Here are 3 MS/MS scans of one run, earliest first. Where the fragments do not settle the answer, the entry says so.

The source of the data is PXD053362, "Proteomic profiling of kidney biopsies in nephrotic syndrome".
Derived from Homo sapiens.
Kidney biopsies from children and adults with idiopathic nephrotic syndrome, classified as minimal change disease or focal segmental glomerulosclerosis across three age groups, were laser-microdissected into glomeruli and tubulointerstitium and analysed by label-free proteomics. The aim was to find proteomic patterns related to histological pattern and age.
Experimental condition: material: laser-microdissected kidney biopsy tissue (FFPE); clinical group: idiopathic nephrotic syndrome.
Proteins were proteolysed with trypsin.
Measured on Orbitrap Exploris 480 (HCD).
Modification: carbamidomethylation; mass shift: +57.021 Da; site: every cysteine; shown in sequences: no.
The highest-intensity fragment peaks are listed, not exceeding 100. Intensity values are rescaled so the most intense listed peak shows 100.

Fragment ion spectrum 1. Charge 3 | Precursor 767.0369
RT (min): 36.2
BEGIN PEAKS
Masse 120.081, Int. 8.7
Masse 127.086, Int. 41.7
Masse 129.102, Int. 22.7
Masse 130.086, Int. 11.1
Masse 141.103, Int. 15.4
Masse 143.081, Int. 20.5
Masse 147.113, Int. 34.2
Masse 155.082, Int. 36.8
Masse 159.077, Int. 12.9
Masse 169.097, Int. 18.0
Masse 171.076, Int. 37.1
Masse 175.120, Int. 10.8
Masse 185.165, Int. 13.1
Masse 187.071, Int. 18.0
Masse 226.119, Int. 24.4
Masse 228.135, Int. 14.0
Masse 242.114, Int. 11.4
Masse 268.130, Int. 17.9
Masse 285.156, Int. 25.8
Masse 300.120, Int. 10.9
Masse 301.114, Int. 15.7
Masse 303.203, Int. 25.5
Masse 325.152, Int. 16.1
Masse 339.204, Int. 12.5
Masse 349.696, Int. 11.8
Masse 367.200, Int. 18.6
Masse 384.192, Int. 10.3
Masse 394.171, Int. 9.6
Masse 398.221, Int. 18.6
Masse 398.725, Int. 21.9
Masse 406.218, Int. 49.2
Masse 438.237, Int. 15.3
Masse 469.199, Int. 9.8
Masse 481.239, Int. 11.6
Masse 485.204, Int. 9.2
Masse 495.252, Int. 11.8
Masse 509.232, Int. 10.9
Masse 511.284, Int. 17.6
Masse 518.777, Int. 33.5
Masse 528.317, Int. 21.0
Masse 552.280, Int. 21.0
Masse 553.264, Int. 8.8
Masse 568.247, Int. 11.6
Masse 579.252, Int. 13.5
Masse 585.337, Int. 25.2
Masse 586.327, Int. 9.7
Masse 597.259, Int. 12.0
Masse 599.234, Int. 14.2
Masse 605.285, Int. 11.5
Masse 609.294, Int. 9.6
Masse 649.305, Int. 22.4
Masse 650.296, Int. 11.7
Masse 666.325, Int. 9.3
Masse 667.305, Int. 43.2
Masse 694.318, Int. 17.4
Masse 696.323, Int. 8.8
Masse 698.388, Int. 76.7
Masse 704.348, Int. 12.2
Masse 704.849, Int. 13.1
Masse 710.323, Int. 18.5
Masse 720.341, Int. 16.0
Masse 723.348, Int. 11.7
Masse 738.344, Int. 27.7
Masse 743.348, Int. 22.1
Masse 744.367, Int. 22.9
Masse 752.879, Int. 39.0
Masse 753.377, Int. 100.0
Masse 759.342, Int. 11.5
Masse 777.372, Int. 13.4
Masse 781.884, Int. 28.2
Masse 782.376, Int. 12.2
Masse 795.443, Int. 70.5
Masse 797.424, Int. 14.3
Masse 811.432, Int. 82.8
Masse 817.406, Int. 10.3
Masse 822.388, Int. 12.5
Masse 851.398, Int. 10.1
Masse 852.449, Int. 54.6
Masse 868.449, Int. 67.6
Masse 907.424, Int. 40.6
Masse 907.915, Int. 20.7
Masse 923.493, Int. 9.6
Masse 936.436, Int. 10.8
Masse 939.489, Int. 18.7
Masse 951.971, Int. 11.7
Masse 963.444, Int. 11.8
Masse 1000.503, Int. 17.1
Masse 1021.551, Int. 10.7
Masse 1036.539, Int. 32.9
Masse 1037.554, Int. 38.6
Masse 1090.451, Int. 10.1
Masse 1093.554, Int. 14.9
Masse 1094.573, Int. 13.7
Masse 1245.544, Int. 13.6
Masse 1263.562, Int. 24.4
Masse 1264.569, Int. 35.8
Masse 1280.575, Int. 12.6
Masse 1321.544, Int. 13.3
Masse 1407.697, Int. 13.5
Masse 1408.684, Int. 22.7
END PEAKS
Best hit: GEGGPP[+15.9949]GVAGPP[+15.9949]GGSGPAGP[+15.9949]P[+15.9949]GPQGVK (uncertain, 60%) / GEGGPP[+15.9949]GVAGPP[+15.9949]GGSGP[+15.9949]AGPP[+15.9949]GPQGVK (outside chance, 5%)
The site of the modification is ambiguous.
Peak identities for the leading candidate: y1 = 147.113 | y3 = 303.203 | y5 = 528.317 | y6 = 585.337 | y7 = 698.388 | y7 2+ = 349.696 | y8 = 811.432 | y8 2+ = 406.218 | y9 = 868.449 | y10 = 939.489 | y11 = 1036.539 | y11 2+ = 518.777 | y12 = 1093.554 | y16 = 1407.697 | y16 2+ = 704.348 | y17 2+ = 752.879 | b2 = 187.071 | b4 = 301.114 | b8 = 667.305 | b9 = 738.344 | b16 = 1263.562 | y1-H2O = 129.102 | y1-NH3 = 130.086 | y5-NH3 = 511.284 | y17-NH3 2+ = 744.367 | b9-H2O = 720.341 | b16-H2O = 1245.544 | a2 = 159.077 | internal-AGP = 226.119 | internal-GVA = 228.135 | internal-SGP = 242.114 | internal-GPP[+15.9949] = 268.130 | internal-QGV = 285.156 | internal-GGPP[+15.9949] = 325.152 | internal-PP[+15.9949]GV = 367.200 | internal-PP[+15.9949]GVA = 438.237 | internal-P[+15.9949]GPQGV = 552.280 | y16 2+ M+1 = 704.849 | b16 M+1 = 1264.569

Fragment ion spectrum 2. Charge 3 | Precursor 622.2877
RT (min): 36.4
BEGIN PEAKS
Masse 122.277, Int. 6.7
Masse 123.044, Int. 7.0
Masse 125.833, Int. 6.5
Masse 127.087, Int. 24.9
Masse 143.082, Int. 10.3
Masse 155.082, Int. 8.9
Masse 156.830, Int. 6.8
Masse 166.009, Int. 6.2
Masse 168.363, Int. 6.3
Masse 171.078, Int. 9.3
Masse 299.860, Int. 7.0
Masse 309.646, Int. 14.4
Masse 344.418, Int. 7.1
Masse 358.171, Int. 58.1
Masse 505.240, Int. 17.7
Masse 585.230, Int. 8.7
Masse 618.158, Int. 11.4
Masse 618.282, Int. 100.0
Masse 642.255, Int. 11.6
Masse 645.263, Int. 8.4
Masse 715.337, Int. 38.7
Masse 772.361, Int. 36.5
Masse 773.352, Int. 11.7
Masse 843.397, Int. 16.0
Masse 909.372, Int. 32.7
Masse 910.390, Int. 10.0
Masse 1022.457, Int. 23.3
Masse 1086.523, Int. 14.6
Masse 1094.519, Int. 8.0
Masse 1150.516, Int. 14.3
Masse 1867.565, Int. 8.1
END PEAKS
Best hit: GPP[+15.9949]GP[+15.9949]M[+15.9949]GPP[+15.9949]GLAGPP[+15.9949]GESGR (outside chance, 15%) / GP[+15.9949]P[+15.9949]GPM[+15.9949]GPP[+15.9949]GLAGPP[+15.9949]GESGR (outside chance, 10%) / GP[+15.9949]P[+15.9949]GP[+15.9949]MGPP[+15.9949]GLAGPP[+15.9949]GESGR (outside chance, 5%)
The site of the modification is ambiguous.
Peak identities for the leading candidate: y5 = 505.240 | y6 = 618.282 | y6 2+ = 309.646 | y7 = 715.337 | y7 2+ = 358.171 | y8 = 772.361 | y9 = 843.397 | b2 = 155.082 | b6 = 585.230 | b7 = 642.255 | b10 = 909.372 | b11 = 1022.457 | b13 = 1150.516 | b13-CH4SO = 1086.523 | a2 = 127.087 | internal-P[+15.9949]G-CO = 143.082 | internal-P[+15.9949]G = 171.078

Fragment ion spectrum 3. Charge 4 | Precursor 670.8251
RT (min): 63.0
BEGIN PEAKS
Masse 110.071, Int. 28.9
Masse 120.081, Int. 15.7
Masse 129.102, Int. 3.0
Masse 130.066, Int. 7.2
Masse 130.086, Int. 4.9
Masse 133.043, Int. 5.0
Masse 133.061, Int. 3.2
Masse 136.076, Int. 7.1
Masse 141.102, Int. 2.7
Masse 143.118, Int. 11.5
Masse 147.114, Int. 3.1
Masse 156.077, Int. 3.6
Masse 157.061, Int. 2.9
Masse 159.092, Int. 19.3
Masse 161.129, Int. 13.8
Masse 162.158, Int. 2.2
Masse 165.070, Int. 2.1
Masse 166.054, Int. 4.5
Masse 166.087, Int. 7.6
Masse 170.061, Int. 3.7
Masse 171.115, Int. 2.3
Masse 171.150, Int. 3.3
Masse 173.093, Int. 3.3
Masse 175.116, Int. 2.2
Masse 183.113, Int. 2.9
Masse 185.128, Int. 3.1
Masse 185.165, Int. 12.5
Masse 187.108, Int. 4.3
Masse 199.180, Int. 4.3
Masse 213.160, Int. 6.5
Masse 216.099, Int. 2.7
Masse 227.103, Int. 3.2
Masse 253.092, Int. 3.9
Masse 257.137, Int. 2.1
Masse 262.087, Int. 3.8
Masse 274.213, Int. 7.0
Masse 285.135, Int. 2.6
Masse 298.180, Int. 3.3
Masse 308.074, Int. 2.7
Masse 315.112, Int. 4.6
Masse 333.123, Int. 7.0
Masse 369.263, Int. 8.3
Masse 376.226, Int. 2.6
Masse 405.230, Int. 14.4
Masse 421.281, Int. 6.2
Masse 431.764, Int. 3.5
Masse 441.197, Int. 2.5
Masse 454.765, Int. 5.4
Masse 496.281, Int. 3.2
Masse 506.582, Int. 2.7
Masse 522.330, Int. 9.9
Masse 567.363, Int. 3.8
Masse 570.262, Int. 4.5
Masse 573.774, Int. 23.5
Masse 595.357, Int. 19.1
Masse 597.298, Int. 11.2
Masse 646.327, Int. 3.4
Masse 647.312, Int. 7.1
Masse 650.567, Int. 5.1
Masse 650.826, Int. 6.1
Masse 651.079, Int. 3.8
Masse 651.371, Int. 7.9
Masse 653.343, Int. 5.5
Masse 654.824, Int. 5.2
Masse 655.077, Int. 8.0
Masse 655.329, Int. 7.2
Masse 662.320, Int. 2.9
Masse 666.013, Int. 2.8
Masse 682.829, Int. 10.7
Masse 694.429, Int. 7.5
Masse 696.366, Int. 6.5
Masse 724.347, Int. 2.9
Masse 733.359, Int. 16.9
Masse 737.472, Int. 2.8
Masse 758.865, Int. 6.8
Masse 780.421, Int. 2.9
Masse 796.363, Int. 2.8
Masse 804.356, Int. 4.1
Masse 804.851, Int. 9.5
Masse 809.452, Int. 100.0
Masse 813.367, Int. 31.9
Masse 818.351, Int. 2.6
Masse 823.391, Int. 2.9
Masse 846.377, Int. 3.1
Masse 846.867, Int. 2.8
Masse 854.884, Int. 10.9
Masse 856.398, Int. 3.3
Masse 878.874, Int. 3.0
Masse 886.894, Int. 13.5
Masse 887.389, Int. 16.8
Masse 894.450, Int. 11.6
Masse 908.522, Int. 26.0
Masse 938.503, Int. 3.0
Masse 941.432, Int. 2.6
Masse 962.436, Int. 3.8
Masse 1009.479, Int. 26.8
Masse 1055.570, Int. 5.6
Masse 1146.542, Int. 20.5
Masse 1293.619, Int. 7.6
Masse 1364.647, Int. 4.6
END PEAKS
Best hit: unassigned